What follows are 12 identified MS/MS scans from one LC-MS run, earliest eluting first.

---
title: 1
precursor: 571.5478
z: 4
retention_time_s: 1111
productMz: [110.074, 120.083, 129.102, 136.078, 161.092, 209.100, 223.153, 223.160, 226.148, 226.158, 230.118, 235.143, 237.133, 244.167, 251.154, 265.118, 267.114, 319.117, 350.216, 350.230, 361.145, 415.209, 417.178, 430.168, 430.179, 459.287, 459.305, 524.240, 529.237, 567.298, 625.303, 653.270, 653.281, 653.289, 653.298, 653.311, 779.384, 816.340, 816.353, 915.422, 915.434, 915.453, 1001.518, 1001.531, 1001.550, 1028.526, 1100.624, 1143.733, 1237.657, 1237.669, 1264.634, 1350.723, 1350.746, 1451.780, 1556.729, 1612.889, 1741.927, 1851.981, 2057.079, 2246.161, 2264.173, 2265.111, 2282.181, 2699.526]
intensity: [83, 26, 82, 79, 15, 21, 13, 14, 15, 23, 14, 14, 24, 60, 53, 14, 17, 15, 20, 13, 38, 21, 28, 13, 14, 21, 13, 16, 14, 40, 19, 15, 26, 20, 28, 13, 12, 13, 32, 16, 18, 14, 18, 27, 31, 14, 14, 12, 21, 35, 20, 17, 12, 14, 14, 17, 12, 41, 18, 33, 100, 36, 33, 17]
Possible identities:
* QPSTQEYVLHVYEHLSKPK (90%)
Interpreted peaks:
m/z 110.07: immonium H
m/z 129.10: y1-H2O
m/z 136.08: immonium Y
m/z 244.17: y2
m/z 459.29: y4
m/z 524.24: b5-H2O
m/z 567.30: precursor-NH3 4+
m/z 653.29: b6-H2O
m/z 816.35: b7-H2O
m/z 915.42: b8-H2O
m/z 1001.55: y8
m/z 1100.62: y9
m/z 1237.67: y10
m/z 1264.63: b11-H2O
m/z 1350.75: y11
m/z 1556.73: b13-H2O
m/z 1612.89: y13
m/z 1741.93: y14
m/z 1851.98: y15-H2O

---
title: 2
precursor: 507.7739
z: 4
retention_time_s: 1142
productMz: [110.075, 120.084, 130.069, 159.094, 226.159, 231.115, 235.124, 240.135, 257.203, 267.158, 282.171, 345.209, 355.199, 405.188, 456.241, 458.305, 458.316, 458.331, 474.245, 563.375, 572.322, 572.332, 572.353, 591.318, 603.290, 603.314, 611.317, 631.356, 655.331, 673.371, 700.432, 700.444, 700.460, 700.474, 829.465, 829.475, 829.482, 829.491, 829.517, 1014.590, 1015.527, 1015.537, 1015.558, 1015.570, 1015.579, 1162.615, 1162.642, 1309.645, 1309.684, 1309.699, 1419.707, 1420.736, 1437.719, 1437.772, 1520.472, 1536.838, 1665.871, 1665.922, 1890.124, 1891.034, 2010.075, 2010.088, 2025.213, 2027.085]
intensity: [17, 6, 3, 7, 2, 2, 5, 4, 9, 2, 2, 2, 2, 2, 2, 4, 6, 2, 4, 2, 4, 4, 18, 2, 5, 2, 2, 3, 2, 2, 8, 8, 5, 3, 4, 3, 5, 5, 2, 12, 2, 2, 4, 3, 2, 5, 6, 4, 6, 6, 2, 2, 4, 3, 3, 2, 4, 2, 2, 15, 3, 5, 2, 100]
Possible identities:
* HPKEVQFFWEKNGRLL (99%)
Interpreted peaks:
m/z 159.09: immonium W
m/z 345.21: b3-H2O
m/z 355.20: int. PKE
m/z 458.31: y4
m/z 474.25: b4-H2O
m/z 572.35: y5
m/z 591.32: b5
m/z 700.44: y6
m/z 829.49: y7
m/z 1015.57: y8
m/z 1162.64: y9
m/z 1309.70: y10
m/z 1420.74: y11-NH3
m/z 1437.77: y11
m/z 1536.84: y12
m/z 1665.87: y13
m/z 1891.03: y15

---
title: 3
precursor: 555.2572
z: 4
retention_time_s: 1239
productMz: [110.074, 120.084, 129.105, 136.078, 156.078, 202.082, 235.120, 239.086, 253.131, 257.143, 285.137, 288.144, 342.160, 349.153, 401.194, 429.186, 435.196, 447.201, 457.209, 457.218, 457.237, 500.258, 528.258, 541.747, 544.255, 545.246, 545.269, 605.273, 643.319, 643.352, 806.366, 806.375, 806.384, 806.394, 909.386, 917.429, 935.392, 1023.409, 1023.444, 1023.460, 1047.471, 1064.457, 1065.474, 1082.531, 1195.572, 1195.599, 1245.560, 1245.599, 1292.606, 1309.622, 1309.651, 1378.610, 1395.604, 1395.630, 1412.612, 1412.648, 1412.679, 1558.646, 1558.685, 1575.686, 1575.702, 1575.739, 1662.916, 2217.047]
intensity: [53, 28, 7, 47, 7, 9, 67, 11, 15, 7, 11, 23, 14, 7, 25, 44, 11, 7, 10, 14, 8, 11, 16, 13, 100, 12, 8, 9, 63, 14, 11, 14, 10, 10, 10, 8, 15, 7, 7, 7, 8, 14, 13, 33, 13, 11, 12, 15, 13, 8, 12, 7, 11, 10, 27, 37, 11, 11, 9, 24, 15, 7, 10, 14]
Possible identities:
* HPAENGKSNFLNCYVSGFHP (99%)
Interpreted peaks:
m/z 110.07: immonium H
m/z 136.08: immonium Y
m/z 202.08: int. SN
m/z 235.12: b2
m/z 253.13: y2
m/z 285.14: int. FH
m/z 288.14: b3-H2O
m/z 349.15: int. SNF
m/z 429.19: int. SGFH
m/z 435.20: b4
m/z 457.22: y4
m/z 541.75: b10 2+
m/z 544.26: y5
m/z 643.32: y6
m/z 806.38: y7
m/z 909.39: y8
m/z 917.43: b9-H2O
m/z 1023.44: y9
m/z 1065.47: b10-NH3
m/z 1195.57: b11
m/z 1292.61: b12-NH3
m/z 1309.62: b12
m/z 1395.60: b13-NH3
m/z 1412.65: b13
m/z 1558.69: b14-NH3
m/z 1575.70: b14

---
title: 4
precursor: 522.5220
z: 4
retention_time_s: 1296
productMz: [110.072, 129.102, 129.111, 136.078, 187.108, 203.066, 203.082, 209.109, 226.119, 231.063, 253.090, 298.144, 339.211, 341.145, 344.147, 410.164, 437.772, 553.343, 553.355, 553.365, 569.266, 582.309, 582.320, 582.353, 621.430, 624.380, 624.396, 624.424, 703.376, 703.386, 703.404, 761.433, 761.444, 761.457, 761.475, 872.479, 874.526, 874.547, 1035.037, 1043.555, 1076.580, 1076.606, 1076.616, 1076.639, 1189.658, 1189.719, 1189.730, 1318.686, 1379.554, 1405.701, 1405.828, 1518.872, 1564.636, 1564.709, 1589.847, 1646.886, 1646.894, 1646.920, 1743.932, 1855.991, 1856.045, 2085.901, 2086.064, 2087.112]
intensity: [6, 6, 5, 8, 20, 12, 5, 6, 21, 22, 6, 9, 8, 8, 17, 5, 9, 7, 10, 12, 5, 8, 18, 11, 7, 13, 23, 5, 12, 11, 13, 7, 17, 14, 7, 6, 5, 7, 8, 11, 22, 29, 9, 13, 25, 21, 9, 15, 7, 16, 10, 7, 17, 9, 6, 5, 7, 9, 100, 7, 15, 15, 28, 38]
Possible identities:
* DDLPGALSELSDLHAHKLR (99%)
Interpreted peaks:
m/z 110.07: immonium H
m/z 203.07: a2
m/z 226.12: int. PGA
m/z 231.06: b2
m/z 344.15: b3
m/z 437.77: y7 2+
m/z 553.36: y4
m/z 569.27: b6
m/z 624.40: y5
m/z 703.38: y12 2+
m/z 761.46: y6
m/z 872.48: y16 2+
m/z 874.55: y7
m/z 1076.61: y9
m/z 1189.66: y10
m/z 1589.85: y14
m/z 1646.89: y15
m/z 1743.93: y16

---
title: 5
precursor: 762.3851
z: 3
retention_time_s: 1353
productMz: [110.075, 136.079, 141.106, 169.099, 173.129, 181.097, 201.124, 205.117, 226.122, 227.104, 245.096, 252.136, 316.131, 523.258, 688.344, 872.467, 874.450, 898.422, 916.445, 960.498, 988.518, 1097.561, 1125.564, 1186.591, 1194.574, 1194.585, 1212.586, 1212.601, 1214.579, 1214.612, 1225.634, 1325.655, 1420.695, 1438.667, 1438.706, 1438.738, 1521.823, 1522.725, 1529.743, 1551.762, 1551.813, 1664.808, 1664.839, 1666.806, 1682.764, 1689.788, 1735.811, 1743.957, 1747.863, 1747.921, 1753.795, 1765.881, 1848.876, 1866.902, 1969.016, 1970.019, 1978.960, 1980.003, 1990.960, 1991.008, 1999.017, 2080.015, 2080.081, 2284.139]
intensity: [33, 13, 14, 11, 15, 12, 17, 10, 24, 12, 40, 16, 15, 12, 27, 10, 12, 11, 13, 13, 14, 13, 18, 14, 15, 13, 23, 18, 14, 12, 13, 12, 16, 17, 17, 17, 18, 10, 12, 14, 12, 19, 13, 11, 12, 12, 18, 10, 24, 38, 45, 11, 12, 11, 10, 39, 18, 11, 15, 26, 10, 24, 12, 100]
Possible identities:
* APM(+15.99)PEPQAPGRYFAHSILTVS (90%)
Interpreted peaks:
m/z 169.10: b2
m/z 205.12: y2
m/z 252.14: b3-CH4SO
m/z 316.13: b3
m/z 872.47: y16 2+
m/z 1529.74: b14
m/z 1666.81: b15
m/z 1735.81: b16-H2O
m/z 1753.80: b16
m/z 1848.88: b17-H2O
m/z 1866.90: b17
m/z 1970.02: y18
m/z 1980.00: b18

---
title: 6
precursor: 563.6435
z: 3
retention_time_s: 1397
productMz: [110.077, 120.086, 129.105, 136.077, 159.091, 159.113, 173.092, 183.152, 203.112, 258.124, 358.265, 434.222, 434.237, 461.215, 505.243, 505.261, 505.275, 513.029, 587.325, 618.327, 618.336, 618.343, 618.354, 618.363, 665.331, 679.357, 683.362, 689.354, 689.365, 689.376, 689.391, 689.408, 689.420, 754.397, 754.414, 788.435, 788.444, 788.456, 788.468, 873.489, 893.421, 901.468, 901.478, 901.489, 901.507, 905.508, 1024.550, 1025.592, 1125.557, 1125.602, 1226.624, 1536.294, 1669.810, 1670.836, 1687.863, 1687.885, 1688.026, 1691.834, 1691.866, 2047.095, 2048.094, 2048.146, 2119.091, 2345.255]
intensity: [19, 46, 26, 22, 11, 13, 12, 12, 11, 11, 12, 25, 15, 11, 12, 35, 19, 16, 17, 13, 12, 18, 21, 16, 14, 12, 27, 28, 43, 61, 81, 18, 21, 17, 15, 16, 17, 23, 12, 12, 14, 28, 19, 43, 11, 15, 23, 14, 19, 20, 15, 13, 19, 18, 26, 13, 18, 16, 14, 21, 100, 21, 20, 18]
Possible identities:
* VPKTVDNFVALATGEK (90%)
Interpreted peaks:
m/z 434.22: y4
m/z 505.26: y5
m/z 618.34: y6
m/z 689.38: y7
m/z 754.41: b7
m/z 788.46: y8
m/z 901.48: b8

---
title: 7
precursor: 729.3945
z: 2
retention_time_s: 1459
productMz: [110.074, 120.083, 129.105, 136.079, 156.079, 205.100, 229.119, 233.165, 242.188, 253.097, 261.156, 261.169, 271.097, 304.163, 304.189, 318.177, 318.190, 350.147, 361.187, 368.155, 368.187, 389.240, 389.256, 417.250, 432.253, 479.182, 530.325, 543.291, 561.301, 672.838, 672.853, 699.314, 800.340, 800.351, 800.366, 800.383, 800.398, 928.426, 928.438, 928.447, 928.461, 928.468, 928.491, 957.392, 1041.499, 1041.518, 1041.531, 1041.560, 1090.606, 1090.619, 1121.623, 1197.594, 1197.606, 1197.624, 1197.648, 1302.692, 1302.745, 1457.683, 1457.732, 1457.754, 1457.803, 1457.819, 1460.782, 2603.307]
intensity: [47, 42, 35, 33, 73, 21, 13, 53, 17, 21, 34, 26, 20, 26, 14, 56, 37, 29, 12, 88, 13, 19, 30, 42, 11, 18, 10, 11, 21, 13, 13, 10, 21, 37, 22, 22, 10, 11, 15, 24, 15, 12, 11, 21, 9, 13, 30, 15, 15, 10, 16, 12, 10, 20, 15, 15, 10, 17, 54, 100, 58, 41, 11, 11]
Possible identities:
* IFGVIKGFVEPDH (99%)
Interpreted peaks:
m/z 110.07: immonium H
m/z 120.08: immonium F
m/z 156.08: y1
m/z 229.12: int. VE
m/z 233.17: a2
m/z 253.10: y2-H2O
m/z 261.16: b2
m/z 271.10: y2
m/z 304.16: int. FGV
m/z 318.18: b3
m/z 350.15: y3-H2O
m/z 368.16: y3
m/z 417.25: b4
m/z 479.18: y4-H2O
m/z 530.33: b5
m/z 672.85: y12 2+
m/z 800.35: y7
m/z 928.45: y8
m/z 1041.53: y9
m/z 1090.62: b10
m/z 1197.62: y11
m/z 1302.69: b12

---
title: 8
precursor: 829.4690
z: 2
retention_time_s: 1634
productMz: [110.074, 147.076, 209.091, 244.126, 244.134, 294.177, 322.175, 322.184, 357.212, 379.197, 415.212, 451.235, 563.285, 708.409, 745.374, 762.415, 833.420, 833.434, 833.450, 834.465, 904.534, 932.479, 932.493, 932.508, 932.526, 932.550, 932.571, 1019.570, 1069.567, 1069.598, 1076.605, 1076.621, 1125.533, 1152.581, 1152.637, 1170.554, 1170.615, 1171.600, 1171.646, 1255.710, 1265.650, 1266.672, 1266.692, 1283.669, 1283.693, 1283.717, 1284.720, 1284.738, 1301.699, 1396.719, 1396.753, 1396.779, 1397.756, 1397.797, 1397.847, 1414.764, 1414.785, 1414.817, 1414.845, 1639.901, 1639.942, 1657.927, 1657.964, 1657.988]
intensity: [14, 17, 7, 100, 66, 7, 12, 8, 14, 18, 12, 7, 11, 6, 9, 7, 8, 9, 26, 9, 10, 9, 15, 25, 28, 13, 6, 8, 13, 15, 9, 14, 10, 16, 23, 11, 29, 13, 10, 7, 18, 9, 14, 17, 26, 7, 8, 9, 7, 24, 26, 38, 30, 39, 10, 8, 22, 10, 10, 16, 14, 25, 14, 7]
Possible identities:
* QPLGPSSLAVHTILPQ (90%)
Interpreted peaks:
m/z 110.07: immonium H
m/z 147.08: y1
m/z 209.09: b2-NH3
m/z 244.13: y2
m/z 322.18: b3-NH3
m/z 357.21: y3
m/z 379.20: b4-NH3
m/z 563.29: b6-NH3
m/z 708.41: y6
m/z 762.42: b8-H2O
m/z 833.45: b9-H2O
m/z 932.53: b10-H2O
m/z 1069.57: b11-H2O
m/z 1170.62: b12-H2O
m/z 1171.60: b12-NH3
m/z 1283.72: b13-H2O
m/z 1284.72: b13-NH3
m/z 1301.70: b13
m/z 1396.78: b14-H2O
m/z 1397.80: b14-NH3
m/z 1414.82: b14
m/z 1657.93: precursor

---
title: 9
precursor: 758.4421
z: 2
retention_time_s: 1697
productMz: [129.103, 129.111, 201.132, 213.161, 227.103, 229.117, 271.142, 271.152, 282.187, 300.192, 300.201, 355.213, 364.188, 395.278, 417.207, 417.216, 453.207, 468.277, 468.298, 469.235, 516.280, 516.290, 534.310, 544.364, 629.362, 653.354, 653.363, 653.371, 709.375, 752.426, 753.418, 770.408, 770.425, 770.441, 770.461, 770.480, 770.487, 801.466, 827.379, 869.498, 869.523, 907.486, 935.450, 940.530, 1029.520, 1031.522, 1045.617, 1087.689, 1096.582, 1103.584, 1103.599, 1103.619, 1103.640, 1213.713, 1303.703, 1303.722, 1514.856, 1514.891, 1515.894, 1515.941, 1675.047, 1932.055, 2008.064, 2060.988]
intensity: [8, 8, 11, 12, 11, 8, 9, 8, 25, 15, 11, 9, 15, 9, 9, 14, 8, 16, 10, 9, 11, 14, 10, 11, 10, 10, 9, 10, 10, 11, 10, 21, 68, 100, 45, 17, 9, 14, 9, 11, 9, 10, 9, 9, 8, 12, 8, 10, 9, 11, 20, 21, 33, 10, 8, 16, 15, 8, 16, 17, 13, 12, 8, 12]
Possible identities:
* LVSIYAVPEKIGQV (99%)
Interpreted peaks:
m/z 213.16: b2
m/z 229.12: y2-NH3
m/z 300.19: b3
m/z 364.19: int. SIY
m/z 629.36: b6-H2O
m/z 653.36: int. PEKIGQ
m/z 752.43: y7-H2O
m/z 753.42: y7-NH3
m/z 770.44: y7
m/z 869.50: y8
m/z 940.53: y9
m/z 1103.62: y10
m/z 1213.71: b11
m/z 1303.72: y12

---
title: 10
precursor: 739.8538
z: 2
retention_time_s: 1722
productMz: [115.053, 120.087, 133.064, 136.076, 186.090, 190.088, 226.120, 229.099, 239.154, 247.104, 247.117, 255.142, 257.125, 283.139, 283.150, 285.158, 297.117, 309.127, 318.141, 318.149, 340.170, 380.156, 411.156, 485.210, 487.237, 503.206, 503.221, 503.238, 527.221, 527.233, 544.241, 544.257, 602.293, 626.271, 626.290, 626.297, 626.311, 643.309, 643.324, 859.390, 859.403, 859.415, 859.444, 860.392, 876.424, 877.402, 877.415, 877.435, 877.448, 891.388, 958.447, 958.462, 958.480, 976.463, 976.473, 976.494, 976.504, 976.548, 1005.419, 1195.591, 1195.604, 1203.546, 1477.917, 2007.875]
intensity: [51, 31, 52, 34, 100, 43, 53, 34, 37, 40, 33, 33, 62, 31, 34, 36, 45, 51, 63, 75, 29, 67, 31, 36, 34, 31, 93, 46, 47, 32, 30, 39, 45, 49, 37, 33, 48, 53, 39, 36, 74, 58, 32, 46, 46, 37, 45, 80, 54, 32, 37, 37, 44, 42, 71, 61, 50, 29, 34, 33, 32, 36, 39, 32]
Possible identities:
* GPGANFVSFVGQAGGGG (90%)
Interpreted peaks:
m/z 226.12: int. PGA
m/z 247.10: y4
m/z 257.13: int. GQA
m/z 283.14: b4
m/z 285.16: int. VGQ
m/z 318.14: y5
m/z 380.16: b5-NH3
m/z 503.22: y7
m/z 527.22: b6-NH3
m/z 544.26: b6
m/z 602.29: y8
m/z 626.29: b7-NH3
m/z 643.32: b7
m/z 859.42: b9-H2O
m/z 860.39: b9-NH3
m/z 877.42: b9
m/z 958.48: b10-H2O
m/z 976.49: b10

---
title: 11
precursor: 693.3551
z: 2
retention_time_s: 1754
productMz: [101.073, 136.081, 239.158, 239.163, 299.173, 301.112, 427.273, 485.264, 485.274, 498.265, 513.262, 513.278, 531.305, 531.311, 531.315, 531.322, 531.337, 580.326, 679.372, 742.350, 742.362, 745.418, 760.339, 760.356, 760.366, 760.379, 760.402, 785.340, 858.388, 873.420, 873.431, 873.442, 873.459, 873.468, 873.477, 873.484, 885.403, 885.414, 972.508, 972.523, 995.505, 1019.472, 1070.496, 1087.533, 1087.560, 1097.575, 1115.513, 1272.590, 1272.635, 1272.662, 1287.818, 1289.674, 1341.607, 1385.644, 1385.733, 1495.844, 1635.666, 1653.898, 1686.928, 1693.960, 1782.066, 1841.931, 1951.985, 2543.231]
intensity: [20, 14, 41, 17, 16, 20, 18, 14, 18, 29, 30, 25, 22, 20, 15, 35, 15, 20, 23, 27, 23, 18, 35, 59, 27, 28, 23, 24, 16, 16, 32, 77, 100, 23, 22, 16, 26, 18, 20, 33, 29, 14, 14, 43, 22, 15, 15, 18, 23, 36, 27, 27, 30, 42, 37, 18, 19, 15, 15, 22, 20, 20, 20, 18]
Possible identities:
* LGQDVIDFTGHAL (99%)
Interpreted peaks:
m/z 299.17: b3
m/z 498.27: y5
m/z 513.26: b5
m/z 742.35: y7-H2O
m/z 760.37: y7
m/z 873.44: y8
m/z 972.51: y9
m/z 1087.53: y10
m/z 1272.64: y12

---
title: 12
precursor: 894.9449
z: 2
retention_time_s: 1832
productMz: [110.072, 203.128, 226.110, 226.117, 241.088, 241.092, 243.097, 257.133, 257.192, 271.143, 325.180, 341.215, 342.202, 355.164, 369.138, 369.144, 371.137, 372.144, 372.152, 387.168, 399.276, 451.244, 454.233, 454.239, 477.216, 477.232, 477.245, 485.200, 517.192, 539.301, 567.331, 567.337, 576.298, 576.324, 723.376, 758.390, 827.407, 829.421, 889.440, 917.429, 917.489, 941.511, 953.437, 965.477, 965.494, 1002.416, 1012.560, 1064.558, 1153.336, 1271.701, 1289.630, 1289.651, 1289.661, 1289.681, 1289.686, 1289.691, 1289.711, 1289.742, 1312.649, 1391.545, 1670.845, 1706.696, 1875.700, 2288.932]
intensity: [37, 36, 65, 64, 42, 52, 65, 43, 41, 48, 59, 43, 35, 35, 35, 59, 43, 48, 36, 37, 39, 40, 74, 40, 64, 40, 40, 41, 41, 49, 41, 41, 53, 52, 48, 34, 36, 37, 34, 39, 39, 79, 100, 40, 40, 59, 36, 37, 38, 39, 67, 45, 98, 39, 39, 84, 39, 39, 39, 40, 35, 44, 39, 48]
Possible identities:
* (+42.01)-AEEQPQVELFVKAGSD (90%)
Interpreted peaks:
m/z 243.10: b2
m/z 372.14: b3
m/z 477.23: y5
m/z 576.30: y6
m/z 723.38: y7
m/z 829.42: y15-H2O 2+
m/z 953.44: b8
m/z 965.49: y9
m/z 1064.56: y10
m/z 1289.68: y12
m/z 1312.65: b11

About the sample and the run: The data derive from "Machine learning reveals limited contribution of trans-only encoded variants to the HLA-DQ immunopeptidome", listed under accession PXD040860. Sample source (organism): Homo sapiens. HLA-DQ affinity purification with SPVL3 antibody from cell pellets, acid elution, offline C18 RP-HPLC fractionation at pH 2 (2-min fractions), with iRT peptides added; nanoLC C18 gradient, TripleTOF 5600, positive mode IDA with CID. Conditions of this sample: run type: fraction series; strain: IHW09072; material: HLA-homozygous B lymphoblastoid cells; medium: RPMI with 15% fetal bovine serum and sodium pyruvate; extract: HLA-DQ-bound peptides (SPVL3 antibody affinity eluate); fraction: RP-HPLC fraction 23. Proteolytic digestion was not part of the sample preparation. What were the spectra measured on? TripleTOF 5600.